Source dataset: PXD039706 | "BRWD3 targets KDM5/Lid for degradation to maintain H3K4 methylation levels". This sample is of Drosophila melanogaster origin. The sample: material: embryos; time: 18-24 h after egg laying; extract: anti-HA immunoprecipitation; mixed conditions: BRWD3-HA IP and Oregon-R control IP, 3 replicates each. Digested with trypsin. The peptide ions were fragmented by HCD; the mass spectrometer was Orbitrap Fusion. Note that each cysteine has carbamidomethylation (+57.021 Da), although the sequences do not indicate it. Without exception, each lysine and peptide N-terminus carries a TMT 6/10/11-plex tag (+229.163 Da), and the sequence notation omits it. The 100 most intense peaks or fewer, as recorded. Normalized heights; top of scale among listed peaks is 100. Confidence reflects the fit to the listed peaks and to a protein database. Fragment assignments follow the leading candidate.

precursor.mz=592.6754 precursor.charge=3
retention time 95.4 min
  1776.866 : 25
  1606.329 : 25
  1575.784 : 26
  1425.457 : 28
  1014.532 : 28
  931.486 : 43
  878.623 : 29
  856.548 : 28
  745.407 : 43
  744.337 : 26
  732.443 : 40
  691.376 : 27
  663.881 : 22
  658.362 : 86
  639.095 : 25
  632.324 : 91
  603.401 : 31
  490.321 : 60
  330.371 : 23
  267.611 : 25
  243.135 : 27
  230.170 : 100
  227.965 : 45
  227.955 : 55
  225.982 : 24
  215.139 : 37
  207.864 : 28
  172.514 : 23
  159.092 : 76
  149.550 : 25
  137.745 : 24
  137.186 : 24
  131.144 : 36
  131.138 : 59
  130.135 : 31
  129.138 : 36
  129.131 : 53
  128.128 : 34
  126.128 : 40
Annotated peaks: reporter at 126.128, reporter at 128.128, reporter at 129.131, reporter at 129.138, reporter at 130.135, reporter at 131.138, reporter at 131.144, immonium W at 159.092, cleaved tag at 230.170, y2 at 490.321, y3 at 603.401, b3 at 632.324, y4 at 732.443, b4 at 745.407, b5 at 931.486
Proposed sequence: WTDIWIELNK (99%)
Modified residues: only the fixed ones | Precursor error: +1.1 ppm | Intensity explained: 51% | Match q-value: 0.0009 | Source protein: Uncharacterized protein, isoform H (Dmel\CG7518, Q9VG05) | Position in protein: 458-467 | Organism: Drosophila melanogaster | Precursor neutral mass: 1775.004 Da